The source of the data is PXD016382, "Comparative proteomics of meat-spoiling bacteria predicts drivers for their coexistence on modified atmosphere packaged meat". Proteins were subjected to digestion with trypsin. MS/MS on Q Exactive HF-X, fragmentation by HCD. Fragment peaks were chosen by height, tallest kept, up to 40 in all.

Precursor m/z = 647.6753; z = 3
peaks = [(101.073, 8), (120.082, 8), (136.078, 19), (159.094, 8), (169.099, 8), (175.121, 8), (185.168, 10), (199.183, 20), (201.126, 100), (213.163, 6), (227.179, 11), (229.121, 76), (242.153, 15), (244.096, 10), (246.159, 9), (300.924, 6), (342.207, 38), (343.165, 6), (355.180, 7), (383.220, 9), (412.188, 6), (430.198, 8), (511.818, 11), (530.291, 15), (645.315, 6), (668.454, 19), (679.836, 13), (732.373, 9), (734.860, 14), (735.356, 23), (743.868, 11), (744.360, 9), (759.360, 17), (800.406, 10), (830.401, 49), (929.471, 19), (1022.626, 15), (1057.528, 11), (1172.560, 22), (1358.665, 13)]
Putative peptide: DIIIQSVDQVANDFHAR
Conf.: very strong, 99%
PTMs: none | Molecular formula: C84H133N25O28 | Calculated mass: 1939.9752 Da | Mass error: +14.9 ppm | Protein: tRNA pseudouridine synthase A (truA, A0A9Q3SWZ4) | Protein positions: 94-110 | Taxon: Leuconostoc gasicomitatum | Measured neutral mass: 1940.004 Da
Identified fragments: 101.07 = Imm-Q, 120.08 = Imm-F, 175.12 = y1, 199.18 = int II-CO, 201.13 = a2, 227.18 = int II, 229.12 = b2, 242.15 = int IQ, 244.10 = int DQ, 246.16 = y2, 342.21 = b3, 343.17 = int VDQ, 383.22 = y3, 430.20 = int QSVD, 530.29 = y4, 645.32 = y5, 679.84 = y12++, 734.86 = y13-H2O++, 735.36 = y13-NH3++, 743.87 = y13++, 759.36 = y6, 800.41 = y14++, 830.40 = y7, 929.47 = y8, 1057.53 = y9, 1172.56 = y10, 1358.67 = y12